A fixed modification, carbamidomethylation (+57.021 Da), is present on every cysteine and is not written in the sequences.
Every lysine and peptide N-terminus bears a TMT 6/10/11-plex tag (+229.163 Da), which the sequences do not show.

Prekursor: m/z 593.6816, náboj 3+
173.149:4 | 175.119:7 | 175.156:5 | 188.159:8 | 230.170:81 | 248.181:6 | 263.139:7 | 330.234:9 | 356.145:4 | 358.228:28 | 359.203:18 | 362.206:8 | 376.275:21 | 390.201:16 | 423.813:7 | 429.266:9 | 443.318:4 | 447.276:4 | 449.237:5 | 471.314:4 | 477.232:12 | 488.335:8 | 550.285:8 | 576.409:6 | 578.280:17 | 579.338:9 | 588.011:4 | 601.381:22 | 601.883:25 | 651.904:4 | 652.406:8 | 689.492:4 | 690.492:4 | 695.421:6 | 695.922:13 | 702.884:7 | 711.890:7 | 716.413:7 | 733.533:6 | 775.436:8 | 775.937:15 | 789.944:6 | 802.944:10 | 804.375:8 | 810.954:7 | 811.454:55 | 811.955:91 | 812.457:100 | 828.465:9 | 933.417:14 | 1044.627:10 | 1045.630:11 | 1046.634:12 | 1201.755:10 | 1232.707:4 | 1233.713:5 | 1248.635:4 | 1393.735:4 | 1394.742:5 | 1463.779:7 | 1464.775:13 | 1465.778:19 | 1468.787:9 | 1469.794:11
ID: CSTPEEIKK
Estimated probability: 99%
Mods: only the fixed ones | Matched intensity: 32% | Bonds covered: 7 of 8 | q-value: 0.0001 | Protein match: Destrin (Dstn, Q9R0P5) | Position in protein: 23-31 | Organism: Mus musculus | Measured neutral mass: 1778.023 Da
Peaks accounted for:
  376.275 y1
  733.533 y2
  423.813 y3^2+
  488.335 y4^2+
  1201.755 y6
  601.381 y6^2+
  651.904 y7^2+
  695.421 y8^2+
  390.201 b1
  477.232 b2
  578.280 b3
  804.375 b5
  933.417 b6
  362.206 a1
  449.237 a2
  550.285 a3
  356.145 internal-PEE
  230.170 whole tag
  601.883 y6^2+ M+1

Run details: The analysed material came from Mus musculus. The sample: material: jejunal tissue. The proteins had been digested by trypsin. Instrument: Orbitrap Fusion Lumos (fragmentation by HCD).